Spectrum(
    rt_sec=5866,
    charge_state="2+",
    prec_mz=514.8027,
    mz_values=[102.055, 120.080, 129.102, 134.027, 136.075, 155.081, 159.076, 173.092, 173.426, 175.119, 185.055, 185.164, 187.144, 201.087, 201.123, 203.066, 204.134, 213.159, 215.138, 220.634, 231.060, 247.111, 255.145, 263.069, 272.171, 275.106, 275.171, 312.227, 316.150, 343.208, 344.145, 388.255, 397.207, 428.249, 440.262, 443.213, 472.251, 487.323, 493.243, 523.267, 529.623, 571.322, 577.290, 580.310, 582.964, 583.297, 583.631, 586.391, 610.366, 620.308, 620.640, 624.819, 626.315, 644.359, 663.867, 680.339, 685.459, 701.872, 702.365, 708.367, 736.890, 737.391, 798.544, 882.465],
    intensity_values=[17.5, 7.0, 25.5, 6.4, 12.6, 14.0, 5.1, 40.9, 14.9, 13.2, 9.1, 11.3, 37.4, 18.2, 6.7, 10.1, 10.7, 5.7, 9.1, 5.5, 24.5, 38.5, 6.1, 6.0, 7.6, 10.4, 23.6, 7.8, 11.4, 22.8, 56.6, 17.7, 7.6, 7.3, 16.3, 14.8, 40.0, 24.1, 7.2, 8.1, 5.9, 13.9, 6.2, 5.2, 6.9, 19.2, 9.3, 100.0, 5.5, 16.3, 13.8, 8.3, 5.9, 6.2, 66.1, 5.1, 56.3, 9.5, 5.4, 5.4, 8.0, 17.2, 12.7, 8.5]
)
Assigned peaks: y6 = 586.391; b3 = 344.145; y7 = 685.459; y1-18 = 129.102; b2 = 231.060; y5 = 487.323; y3 = 275.171; y4 = 388.255; b4 = 443.213; y8 = 798.544; a3 = 316.150; y2 = 204.134; a2 = 203.066; int. LVV = 312.227
Best candidate: DDLVVVIAGK, probability 0.99
Modified residues: none; Molecular formula: C46H81N11O15; Calculated monoisotopic mass: 1027.5914 Da; Precursor error: -0.5 ppm; Backbone bonds with an ion: 7 of 9; Measured neutral mass: 1027.591 Da; Residues the ladder does not order: G9-K10

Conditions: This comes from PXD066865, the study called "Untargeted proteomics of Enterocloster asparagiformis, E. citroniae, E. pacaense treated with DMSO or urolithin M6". Conditions of this sample: material: cell lysate; treatment: vehicle (DMSO); time: 4 h. The sample was digested using trypsin. Spectra from Orbitrap Fusion.